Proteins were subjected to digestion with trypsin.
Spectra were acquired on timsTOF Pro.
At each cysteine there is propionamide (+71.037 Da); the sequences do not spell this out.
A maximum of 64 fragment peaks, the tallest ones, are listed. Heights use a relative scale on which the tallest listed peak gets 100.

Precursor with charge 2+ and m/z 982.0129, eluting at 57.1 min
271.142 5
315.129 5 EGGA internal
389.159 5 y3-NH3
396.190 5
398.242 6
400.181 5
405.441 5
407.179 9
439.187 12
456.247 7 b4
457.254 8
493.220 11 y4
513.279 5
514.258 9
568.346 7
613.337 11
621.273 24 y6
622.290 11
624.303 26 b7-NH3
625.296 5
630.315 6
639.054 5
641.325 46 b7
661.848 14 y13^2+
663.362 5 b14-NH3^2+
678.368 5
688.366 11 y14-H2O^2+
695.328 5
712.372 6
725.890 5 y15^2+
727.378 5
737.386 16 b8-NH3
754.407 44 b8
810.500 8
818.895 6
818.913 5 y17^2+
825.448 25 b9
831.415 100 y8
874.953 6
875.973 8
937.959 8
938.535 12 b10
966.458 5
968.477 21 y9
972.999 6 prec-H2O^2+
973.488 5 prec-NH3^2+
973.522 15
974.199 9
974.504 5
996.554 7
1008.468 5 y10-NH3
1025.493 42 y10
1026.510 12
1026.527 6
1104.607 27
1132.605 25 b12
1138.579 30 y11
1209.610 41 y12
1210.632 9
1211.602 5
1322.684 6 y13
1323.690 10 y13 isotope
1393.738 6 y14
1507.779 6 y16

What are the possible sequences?
VNIEGGAIALGHPLGASGCR
Confidence: very high, 99%